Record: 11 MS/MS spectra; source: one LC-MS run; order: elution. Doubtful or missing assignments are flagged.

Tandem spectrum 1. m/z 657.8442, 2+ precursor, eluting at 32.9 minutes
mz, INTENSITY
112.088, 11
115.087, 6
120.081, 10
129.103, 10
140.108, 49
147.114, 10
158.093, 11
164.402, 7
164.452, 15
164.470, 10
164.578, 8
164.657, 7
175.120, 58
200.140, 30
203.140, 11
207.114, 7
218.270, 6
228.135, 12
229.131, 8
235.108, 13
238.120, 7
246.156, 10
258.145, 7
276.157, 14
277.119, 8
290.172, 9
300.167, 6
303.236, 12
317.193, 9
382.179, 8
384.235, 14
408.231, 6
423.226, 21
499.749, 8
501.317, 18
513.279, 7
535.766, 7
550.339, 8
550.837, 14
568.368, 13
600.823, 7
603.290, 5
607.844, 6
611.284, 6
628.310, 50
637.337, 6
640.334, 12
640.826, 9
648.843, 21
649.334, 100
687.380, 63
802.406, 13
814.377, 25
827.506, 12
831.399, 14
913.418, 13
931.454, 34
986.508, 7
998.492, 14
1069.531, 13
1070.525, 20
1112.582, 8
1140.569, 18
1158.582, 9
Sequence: NLREDGEK[+56.0262]AAR
Estimated confidence: 90%
Elemental formula: C53H91N19O20; Matched intensity: 60%; Order taken from the database: G6-E7
Assignments:
175.120 y1
246.156 y2
317.193 y3
501.317 y4
687.380 y6
802.406 y7
931.454 y8
600.823 y10++
228.135 b2
384.235 b3
513.279 b4
628.310 b5
814.377 b7
998.492 b8
499.749 b8++
1069.531 b9
1140.569 b10
158.093 y1-NH3
229.131 y2-NH3
300.167 y3-NH3
1070.525 y9-NH3
535.766 y9-NH3++
611.284 b5-NH3
200.140 a2
648.843 parent-H2O++
649.334 parent-NH3++
112.088 imm(R-NH3)

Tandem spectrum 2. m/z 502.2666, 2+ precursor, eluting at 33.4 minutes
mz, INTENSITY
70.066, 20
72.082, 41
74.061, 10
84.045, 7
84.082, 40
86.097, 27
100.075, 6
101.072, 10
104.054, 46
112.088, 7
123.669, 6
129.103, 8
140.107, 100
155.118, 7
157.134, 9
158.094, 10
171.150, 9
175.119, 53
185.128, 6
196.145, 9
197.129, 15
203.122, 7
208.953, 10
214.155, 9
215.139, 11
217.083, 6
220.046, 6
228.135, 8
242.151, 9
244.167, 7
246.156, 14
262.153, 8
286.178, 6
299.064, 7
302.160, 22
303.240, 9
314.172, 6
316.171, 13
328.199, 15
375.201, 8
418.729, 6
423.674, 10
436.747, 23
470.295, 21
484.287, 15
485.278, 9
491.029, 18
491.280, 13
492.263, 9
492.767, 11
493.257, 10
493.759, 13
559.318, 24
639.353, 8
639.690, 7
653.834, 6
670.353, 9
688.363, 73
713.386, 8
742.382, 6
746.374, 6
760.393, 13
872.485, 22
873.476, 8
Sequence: MK[+56.0262]EK[+56.0262]EAR
Estimated confidence: 90%
Elemental formula: C42H74N12O14S; Matched intensity: 33%; Order taken from the database: none
Assignments:
175.119 y1
246.156 y2
375.201 y3
559.318 y4
688.363 y5
872.485 y6
436.747 y6++
316.171 b2
158.094 y1-NH3
670.353 y5-H2O
493.257 parent-H2O++
84.045 imm(E-H2O)
104.054 imm(M)
112.088 imm(R-NH3)

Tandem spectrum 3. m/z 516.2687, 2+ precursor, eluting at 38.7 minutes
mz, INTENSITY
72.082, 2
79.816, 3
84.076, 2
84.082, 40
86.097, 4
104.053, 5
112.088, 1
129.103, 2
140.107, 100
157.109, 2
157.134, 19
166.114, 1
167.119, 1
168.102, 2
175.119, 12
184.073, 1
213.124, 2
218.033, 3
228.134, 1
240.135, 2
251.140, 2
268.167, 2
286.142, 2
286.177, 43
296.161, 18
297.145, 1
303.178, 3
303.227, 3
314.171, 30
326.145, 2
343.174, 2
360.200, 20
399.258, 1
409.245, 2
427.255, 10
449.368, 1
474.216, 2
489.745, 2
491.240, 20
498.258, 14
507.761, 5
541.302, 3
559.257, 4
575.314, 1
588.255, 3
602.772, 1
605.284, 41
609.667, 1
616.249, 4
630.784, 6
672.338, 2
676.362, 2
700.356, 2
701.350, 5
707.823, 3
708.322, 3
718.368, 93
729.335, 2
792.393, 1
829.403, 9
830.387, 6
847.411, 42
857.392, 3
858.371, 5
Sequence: [+56.0262]-KELNMGQR
Estimated confidence: 55%
Other contenders: K[+56.0262]ELNMGQR (35%)
Positional isomers that this scan does not fully resolve.
Source protein: Medium-chain specific acyl-CoA dehydrogenase, mitochondrial (ACADM, P11310); Location: 236-243
Assignments for the leading candidate:
175.119 y1
303.178 y2
360.200 y3
491.240 y4
605.284 y5
718.368 y6
847.411 y7
314.171 b2
427.255 b3
541.302 b4
672.338 b5
157.109 y1-H2O
343.174 y3-NH3
474.216 y4-NH3
588.255 y5-NH3
829.403 y7-H2O
830.387 y7-NH3
296.161 b2-H2O
297.145 b2-NH3
409.245 b3-H2O
157.134 a1
286.177 a2
399.258 a3
507.761 parent-NH3++
228.134 int LN
84.082 imm(K-NH3)
86.097 imm(L/I)
104.053 imm(M)
112.088 imm(R-NH3)

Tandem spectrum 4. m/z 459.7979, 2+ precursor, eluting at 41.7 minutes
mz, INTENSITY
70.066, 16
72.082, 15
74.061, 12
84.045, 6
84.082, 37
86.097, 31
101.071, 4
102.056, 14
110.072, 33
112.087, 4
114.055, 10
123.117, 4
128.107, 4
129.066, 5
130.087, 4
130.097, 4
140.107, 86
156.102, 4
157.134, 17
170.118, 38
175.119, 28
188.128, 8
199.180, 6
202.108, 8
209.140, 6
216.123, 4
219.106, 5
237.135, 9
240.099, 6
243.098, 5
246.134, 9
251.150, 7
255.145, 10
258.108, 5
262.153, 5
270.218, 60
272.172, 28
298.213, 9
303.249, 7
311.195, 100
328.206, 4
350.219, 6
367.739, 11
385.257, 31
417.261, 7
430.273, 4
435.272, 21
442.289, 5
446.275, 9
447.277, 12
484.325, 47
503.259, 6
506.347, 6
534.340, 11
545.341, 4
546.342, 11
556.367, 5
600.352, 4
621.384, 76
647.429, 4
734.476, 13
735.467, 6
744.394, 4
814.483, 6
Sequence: K[+56.0262]LHVIPR
Estimated confidence: 90%
Elemental formula: C43H75N13O9; Matched intensity: 60%; Source protein: U3 small nucleolar RNA-interacting protein 2 (RRP9, O43818); Location: 180-186; Order taken from the database: none
Assignments:
175.119 y1
272.172 y2
385.257 y3
484.325 y4
621.384 y5
311.195 y5++
367.739 y6++
298.213 b2
435.272 b3
534.340 b4
647.429 b5
255.145 y2-NH3
417.261 b3-H2O
157.134 a1
270.218 a2
506.347 a4
209.140 int HV-CO
237.135 int HV
251.150 int LH
350.219 int LHV
70.066 imm(P)
72.082 imm(V)
86.097 imm(L/I)
110.072 imm(H)
112.087 imm(R-NH3)

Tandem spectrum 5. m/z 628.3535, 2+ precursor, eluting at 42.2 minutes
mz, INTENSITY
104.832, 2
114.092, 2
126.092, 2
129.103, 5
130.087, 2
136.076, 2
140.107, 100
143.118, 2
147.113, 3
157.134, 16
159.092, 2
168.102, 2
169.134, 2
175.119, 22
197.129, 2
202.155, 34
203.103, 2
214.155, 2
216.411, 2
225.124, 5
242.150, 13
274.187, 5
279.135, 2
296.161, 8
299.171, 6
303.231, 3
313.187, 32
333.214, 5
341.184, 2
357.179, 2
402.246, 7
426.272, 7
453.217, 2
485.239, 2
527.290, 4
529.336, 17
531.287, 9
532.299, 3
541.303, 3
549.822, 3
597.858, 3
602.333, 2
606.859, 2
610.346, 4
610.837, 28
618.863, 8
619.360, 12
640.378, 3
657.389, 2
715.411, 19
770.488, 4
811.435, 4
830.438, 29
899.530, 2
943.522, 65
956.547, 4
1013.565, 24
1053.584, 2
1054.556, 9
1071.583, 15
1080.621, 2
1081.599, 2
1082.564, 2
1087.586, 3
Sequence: K[+56.0262]QLDK[+56.0262]EQVR
Estimated confidence: 85%
Elemental formula: C54H94N16O18; Matched intensity: 46%; Source protein: Ribosomal L1 domain-containing protein 1 (RSL1D1, O76021); Location: 29-37; Order taken from the database: none
Assignments:
175.119 y1
274.187 y2
402.246 y3
531.287 y4
715.411 y5
830.438 y6
943.522 y7
1071.583 y8
313.187 b2
426.272 b3
541.303 b4
1081.599 b8
1054.556 y8-NH3
527.290 y8-H2O++
296.161 b2-NH3
532.299 b8-H2O++
157.134 a1
214.155 int QL-CO
242.150 int QL
357.179 int QLD

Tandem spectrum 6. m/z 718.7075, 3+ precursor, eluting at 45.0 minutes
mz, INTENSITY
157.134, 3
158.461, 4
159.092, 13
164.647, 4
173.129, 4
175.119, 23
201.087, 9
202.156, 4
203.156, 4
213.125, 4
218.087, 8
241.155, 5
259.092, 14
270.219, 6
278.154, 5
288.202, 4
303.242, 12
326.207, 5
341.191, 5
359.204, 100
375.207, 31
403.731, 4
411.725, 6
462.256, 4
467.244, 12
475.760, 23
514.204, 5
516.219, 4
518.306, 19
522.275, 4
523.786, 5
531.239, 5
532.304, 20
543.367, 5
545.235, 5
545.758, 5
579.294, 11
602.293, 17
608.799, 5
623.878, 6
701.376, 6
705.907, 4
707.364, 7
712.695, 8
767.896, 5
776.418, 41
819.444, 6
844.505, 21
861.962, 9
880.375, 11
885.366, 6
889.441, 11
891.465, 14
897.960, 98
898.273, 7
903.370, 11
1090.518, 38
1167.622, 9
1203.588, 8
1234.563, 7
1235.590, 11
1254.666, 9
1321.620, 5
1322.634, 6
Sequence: RRQLMHQLPIYDQDPSR with an M+1 precursor
Estimated confidence: 90%
Elemental formula: C92H149N31O27S; Matched intensity: 55%; Source protein: LIM and cysteine-rich domains protein 1 (LMCD1, Q9NZU5); Location: 154-170; Order taken from the database: R1-H6, P9-I10, Y11-D12, Q13-D14, P15-S16
Assignments:
175.119 y1
359.204 y3
602.293 y5
880.375 y7
1090.518 y9
545.758 y9++
1203.588 y10
411.725 b6++
475.760 b7++
532.304 b8++
776.418 b12++
897.960 b14++
341.191 y3-H2O
467.244 b7-NH3++
523.786 b8-NH3++
767.896 b12-NH3++
889.441 b14-NH3++
712.695 parent-NH3+++

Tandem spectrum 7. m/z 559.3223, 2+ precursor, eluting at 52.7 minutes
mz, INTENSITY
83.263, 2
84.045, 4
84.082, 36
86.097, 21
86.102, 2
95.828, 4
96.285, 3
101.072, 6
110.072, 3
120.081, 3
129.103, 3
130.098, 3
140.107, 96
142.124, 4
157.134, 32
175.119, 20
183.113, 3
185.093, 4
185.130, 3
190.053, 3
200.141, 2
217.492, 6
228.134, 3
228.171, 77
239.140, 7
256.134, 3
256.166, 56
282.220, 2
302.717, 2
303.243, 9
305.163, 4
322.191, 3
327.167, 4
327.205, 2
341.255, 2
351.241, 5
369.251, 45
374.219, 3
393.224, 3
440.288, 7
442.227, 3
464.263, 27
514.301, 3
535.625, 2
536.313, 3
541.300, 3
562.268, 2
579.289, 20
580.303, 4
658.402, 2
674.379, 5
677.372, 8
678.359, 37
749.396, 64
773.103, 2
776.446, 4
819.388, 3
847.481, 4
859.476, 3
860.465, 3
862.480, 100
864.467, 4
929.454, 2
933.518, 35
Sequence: K[+56.0262]ALAVDAAFR
Estimated confidence: 85%
Elemental formula: C51H84N14O14; Matched intensity: 68%; Source protein: SAC3 domain-containing protein 1 (SAC3D1, A6NKF1); Location: 261-270; Order taken from the database: none
Assignments:
175.119 y1
322.191 y2
393.224 y3
464.263 y4
579.289 y5
678.359 y6
749.396 y7
862.480 y8
933.518 y9
256.166 b2
369.251 b3
440.288 b4
305.163 y2-NH3
562.268 y5-NH3
239.140 b2-NH3
351.241 b3-H2O
157.134 a1
228.171 a2
341.255 a3
185.130 int AL
86.097 imm(L/I)
120.081 imm(F)

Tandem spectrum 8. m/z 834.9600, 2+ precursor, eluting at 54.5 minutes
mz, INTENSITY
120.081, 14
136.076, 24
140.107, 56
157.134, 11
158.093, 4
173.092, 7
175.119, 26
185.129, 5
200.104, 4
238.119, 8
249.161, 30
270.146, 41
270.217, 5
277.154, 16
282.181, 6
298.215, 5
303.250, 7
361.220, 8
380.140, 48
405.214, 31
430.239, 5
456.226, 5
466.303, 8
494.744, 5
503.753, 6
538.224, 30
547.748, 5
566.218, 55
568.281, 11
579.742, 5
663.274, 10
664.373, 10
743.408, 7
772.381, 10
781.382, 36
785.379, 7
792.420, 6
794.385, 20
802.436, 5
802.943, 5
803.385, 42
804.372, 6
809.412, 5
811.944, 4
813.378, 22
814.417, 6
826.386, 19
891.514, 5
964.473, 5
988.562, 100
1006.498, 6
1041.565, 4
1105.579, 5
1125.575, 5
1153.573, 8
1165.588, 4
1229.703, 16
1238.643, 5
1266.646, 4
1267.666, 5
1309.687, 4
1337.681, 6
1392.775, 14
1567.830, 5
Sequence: YIYGK[+56.0262]PVQGVAYVR
Estimated confidence: 40%
Assignments:
175.119 y1
664.373 y6
891.514 y8
988.562 y9
1229.703 y11
1392.775 y12
277.154 b2
158.093 y1-NH3
430.239 b7-H2O++
249.161 a2
405.214 int YGK[+56.0262]
136.076 imm(Y)

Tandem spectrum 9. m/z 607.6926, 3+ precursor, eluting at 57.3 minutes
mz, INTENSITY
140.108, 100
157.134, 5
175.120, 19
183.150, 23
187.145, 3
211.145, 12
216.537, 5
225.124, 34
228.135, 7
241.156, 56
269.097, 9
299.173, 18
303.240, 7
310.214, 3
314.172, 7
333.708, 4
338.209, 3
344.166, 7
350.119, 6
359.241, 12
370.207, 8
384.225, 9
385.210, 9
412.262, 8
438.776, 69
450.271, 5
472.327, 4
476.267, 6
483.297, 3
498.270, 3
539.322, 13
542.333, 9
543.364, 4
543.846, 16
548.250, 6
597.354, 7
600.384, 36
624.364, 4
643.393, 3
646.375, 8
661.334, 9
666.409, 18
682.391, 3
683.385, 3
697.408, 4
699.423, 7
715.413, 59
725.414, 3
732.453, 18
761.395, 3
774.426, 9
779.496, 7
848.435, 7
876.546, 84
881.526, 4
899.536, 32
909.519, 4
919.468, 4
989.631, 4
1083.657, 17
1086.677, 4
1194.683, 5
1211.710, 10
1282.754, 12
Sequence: unidentified

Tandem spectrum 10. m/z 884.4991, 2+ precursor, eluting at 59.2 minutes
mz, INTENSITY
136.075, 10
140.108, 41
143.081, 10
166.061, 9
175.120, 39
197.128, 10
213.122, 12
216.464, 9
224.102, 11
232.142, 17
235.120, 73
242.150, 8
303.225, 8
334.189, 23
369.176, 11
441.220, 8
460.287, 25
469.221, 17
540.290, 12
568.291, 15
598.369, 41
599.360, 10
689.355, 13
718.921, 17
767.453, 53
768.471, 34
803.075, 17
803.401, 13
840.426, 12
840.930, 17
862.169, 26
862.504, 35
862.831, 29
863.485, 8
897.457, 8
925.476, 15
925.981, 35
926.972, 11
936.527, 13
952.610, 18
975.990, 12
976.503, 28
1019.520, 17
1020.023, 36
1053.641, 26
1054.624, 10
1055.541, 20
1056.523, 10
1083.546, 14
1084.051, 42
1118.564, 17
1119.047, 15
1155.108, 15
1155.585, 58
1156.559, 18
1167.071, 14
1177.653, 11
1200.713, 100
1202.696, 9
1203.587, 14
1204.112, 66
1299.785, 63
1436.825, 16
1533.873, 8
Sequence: AYPHVFTK[+56.0262]GIPNVLR
Estimated confidence: 90%
Elemental formula: C84H130N22O20; Matched intensity: 34%; Source protein: Cytochrome b-c1 complex subunit 8 (UQCRQ, O14949); Location: 26-40; Order taken from the database: A1-Y2, G9-I10, P11-L14
Assignments:
175.120 y1
598.369 y5
768.471 y7
952.610 y8
1053.641 y9
1200.713 y10
1299.785 y11
1436.825 y12
718.921 y12++
1533.873 y13
767.453 y13++
469.221 b4
568.291 b5
334.189 int PHV
136.075 imm(Y)

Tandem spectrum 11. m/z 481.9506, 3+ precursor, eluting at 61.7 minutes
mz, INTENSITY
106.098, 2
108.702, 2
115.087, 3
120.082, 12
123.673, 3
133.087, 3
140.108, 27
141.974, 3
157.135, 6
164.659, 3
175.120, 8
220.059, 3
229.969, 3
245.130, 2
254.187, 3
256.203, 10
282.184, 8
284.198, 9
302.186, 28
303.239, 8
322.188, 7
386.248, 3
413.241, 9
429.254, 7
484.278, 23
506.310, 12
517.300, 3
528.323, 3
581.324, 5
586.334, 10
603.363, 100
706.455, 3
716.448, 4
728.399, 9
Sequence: K[+56.0262]VEAPFIPK[+56.0262]FR
Estimated confidence: 65%
Other contenders: [+56.0262]-KVEAPFIPK[+56.0262]FR (20%)
Positional isomers that this scan does not fully resolve.
Source protein: cAMP-dependent protein kinase catalytic subunit beta (PRKACB, P22694); Location: 310-320
Assignments for the leading candidate:
175.120 y1
322.188 y2
506.310 y3
603.363 y4
302.186 y4++
716.448 y5
284.198 b2
413.241 b3
484.278 b4
728.399 b6
586.334 y4-NH3
157.135 a1
256.203 a2
245.130 int PF
254.187 int PK[+56.0262]-CO
282.184 int PK[+56.0262]
429.254 int PK[+56.0262]F
120.082 imm(F)

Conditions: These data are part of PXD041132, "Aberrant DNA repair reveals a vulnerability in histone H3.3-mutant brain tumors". The sample analysed here came from Homo sapiens. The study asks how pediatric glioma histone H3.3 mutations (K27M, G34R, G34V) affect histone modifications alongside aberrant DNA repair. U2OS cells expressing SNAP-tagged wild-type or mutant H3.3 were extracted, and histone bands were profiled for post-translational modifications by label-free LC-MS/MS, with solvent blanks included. Total extracts run on SDS-PAGE; histone and SNAP-H3.3 bands excised, propionylated, trypsin digested, C8 StageTip cleaned; C18 nanoLC 50-min gradient, Q Exactive HF DDA top10. Sample details: strain: U2OS; material: cells (histone gel bands from total extract). Protein cleavage by trypsin. The fragmentation method was HCD, and the measurements were made on Q Exactive HF.